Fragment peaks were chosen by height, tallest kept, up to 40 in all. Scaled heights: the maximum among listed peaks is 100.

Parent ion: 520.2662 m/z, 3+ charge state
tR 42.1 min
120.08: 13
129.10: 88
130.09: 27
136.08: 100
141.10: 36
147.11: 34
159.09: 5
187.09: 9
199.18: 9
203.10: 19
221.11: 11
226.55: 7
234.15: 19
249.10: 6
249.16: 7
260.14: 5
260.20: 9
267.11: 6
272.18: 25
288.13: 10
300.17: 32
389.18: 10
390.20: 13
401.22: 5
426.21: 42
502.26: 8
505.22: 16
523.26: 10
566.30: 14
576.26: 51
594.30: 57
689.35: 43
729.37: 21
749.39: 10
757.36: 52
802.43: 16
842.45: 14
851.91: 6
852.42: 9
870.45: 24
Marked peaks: y(1) = 147.11; y(3) = 390.20; y(4) = 505.22; y(5) = 576.26; y(6) = 689.35; y(7) = 802.43; b(4) = 426.21; b(5) = 523.26; b(6) = 594.30; b(7) = 757.36; b(8) = 870.45; y(1)-H2O = 129.10; y(1)-NH3 = 130.09; y(3)-NH3++ = 187.09; a(6) = 566.30; a(7) = 729.37; a(8) = 842.45; Imm-Y = 136.08
Proposed sequence: RPGDPAYLIADNEK (99%)
PTMs: none; Formula: C68H107N19O23; Matched intensity: 70%; Precursor neutral mass: 1557.777 Da; Residues the ladder does not order: R1-D4, N12-E13

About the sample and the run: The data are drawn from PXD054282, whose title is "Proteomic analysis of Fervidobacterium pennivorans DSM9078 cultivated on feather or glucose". The sample under study is from Fervidobacterium pennivorans DSM 9078. Conditions of this sample: strain: DSM 9078; genome: CP003260. Peptides were produced with trypsin as the protease. Tandem mass spectra were obtained on Orbitrap Exploris 480.